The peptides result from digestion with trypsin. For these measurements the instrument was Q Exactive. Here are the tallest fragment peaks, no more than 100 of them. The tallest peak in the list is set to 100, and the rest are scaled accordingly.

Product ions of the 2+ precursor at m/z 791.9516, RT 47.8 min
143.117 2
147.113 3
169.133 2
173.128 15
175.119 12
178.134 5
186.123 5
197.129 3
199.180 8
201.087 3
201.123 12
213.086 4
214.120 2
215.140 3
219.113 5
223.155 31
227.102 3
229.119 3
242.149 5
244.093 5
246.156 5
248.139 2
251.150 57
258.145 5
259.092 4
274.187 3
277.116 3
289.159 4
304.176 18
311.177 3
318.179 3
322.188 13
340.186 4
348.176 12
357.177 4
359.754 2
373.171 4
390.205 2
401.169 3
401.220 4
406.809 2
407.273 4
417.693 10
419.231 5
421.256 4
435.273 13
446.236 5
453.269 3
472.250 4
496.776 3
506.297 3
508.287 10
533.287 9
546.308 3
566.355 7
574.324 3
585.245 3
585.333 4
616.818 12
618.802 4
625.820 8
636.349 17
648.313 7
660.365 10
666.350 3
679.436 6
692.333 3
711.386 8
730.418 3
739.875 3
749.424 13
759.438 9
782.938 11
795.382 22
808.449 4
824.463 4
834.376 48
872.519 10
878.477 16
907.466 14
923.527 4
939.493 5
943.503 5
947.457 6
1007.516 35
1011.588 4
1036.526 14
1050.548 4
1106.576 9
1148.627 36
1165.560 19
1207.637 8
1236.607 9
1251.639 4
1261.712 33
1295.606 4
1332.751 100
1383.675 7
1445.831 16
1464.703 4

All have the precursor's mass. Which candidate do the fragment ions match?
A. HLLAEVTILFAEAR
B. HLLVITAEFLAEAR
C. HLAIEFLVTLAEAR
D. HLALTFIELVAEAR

Option C: HLAIEFLVTLAEAR.

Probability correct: 0.99
Marked peaks: 175.119 y(1) +R | 246.156 y(2) +A | 446.236 y(4) +AE | 660.365 y(6) +TL | 759.438 y(7) +V | 872.519 y(8) +L | 1148.627 y(10) +EF | 1261.712 y(11) +I | 1332.751 y(12) +A | 1445.831 y(13) +L | 251.150 b(2) +HL | 322.188 b(3) +A | 435.273 b(4) +I | 711.386 b(6) +EF | 824.463 b(7) +L | 923.527 b(8) +V | 304.176 b(3)-18 | 546.308 b(5)-18 | 453.269 b(8)-18^2+ | 223.155 a(2) | 407.273 a(4) | 782.938 prec-18^2+ | 173.128 int(VT-28) | 197.129 int(TL-18) | 201.087 int(AE) | 201.123 int(VT) | 215.140 int(TL) | 277.116 int(EF) | 390.205 int(IEF)